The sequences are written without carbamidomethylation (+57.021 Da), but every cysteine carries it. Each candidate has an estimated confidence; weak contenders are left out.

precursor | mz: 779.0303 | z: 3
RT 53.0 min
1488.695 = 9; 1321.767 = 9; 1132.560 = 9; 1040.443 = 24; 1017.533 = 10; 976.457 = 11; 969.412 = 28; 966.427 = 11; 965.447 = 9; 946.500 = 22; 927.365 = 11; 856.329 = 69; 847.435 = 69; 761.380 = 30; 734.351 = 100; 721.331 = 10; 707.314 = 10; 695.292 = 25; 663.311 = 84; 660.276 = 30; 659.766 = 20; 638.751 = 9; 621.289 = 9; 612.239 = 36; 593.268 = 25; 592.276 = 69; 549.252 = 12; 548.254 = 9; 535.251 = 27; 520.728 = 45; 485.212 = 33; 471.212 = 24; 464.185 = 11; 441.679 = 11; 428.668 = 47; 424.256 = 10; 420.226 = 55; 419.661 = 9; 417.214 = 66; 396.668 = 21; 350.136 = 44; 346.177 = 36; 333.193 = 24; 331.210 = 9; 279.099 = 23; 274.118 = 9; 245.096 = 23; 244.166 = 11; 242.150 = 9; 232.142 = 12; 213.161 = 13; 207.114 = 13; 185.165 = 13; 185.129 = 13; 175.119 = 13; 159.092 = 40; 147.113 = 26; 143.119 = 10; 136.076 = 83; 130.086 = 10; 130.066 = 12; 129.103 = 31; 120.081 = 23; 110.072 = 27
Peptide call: GSSGHDAPM(ox)IAYDAVLAAGDSWK
Confidence: confident, 99%
Could also be: n/a
Error: +4.5 ppm; Explained intensity: 70%; Bonds covered: 15 of 22; Taxon: Homo sapiens
Explained peaks:
ion	m/z
imm(H)	110.072
y1-H2O	129.103
y1-NH3	130.086
imm(Y)	136.076
y1	147.113
imm(W)	159.092
int. IA	185.129
int. VL-CO	185.165
int. VL	213.161
int. PM(ox)	245.096
int. SW	274.118
int. YD	279.099
y2	333.193
int. AYD	350.136
b9-H2O^2	419.661
y3	420.226
b9^2	428.668
b10^2	485.212
b11^2	520.728
y4	535.251
y5	592.276
b7	612.239
b13^2	659.766
y6	663.311
b14^2	695.292
y7	734.351
y8	847.435
b9	856.329
y9	946.500
b10	969.412
y10	1017.533
b11	1040.443
y11	1132.560

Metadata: Organism: Homo sapiens. Spectra were acquired by HCD fragmentation.